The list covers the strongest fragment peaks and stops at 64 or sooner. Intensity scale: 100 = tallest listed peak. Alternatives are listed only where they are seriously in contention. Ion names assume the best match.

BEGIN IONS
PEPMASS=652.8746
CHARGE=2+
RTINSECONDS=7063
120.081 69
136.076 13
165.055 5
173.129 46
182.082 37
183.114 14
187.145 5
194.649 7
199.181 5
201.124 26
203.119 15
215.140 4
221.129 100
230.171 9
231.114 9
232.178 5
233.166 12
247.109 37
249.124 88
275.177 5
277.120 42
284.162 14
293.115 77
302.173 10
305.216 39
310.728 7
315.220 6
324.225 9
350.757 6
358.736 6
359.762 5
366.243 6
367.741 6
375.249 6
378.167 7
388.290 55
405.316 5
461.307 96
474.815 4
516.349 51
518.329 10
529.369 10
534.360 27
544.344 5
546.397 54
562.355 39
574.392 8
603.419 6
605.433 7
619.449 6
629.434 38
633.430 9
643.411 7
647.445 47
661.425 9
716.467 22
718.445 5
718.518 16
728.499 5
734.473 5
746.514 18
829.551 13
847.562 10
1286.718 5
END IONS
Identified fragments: 182.082 -> y1 +Y, 546.397 -> b2 +IK[+304.2071], 647.445 -> b3 +T, 746.514 -> b4 +V, 847.562 -> b5 +T, 293.115 -> y2-H2O, 529.369 -> b2-NH3, 629.434 -> b3-H2O, 728.499 -> b4-H2O, 829.551 -> b5-H2O, 619.449 -> a3, 718.518 -> a4, 284.162 -> int. TVT-H2O, 302.173 -> int. TVT, 378.167 -> int. TFE, 633.430 -> int. K[+304.2071]TV, 734.473 -> int. K[+304.2071]TVT, 120.081 -> imm F, 136.076 -> imm Y, 305.216 -> whole tag
Potential peptides: {"IK[+304.2071]TVTFEY": 0.98}
PTMs: a TMTpro tag on K2 | Formula: C56[13C]7H98N10[15N]2O17 | Matched intensity: 37% | Backbone bonds with an ion: 5 of 7 | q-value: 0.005 | Observed mass: 1303.735 Da | Residues whose order the peaks leave open: I1-K2, F6-E7

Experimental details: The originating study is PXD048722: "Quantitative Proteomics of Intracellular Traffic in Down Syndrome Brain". Sampled organism(s): Mus musculus. Conditions of this sample: strain: Ts65Dn x B6C3F1 offspring; material: cerebral cortex synaptic fraction; extract: Triton-insoluble synaptic fraction. The peptides result from digestion with trypsin. What were the spectra measured on? Orbitrap Fusion.